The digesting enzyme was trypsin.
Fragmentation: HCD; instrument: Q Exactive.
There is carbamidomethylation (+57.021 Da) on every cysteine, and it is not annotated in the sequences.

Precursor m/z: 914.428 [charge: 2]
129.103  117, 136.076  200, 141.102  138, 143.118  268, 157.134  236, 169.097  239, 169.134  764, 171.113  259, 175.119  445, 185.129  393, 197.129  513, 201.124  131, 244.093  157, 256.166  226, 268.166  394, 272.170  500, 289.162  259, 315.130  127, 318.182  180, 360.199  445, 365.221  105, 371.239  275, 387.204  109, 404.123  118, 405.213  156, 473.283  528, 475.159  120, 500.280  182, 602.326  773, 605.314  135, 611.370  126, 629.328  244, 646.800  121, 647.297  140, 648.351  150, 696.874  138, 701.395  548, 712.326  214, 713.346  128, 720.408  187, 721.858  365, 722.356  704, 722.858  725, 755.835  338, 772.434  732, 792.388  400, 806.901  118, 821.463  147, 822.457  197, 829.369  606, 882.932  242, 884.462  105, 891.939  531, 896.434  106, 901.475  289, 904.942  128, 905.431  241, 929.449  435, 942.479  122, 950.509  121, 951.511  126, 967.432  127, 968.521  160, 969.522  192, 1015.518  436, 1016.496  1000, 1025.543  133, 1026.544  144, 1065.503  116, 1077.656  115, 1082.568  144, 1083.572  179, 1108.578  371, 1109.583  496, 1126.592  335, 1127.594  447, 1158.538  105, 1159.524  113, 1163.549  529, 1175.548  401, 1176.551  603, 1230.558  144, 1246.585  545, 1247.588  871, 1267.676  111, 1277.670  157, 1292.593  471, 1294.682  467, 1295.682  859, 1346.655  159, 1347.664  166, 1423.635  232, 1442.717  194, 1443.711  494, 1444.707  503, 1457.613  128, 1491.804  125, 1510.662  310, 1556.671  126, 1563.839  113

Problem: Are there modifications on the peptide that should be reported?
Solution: No modifications to list.

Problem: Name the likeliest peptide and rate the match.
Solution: GIFSMEFSHYEEVPR
Est. probability: 99%

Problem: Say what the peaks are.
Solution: 136.076 is immonium Y; 143.118 is a2; 171.113 is b2; 175.119 is y1; 272.170 is y2; 318.182 is b3; 371.239 is y3; 387.204 is b4-H2O; 405.213 is b4; 500.280 is y4; 629.328 is y5; 646.800 is y10(2+); 647.297 is y10(2+) 13C; 712.326 is y11(2+); 755.835 is y12(2+); 792.388 is y6; 829.369 is y13(2+); 929.449 is y7; 1163.549 is y9; 1292.593 is y10; 1423.635 is y11; 1457.613 is b12; 1510.662 is y12; 1556.671 is b13

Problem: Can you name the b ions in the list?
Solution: b2, b3, b4, b12 and b13.

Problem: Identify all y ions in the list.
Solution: y1, y2, y3, y4, y5, y6, y7, y9, y10, y11, y12 and y13.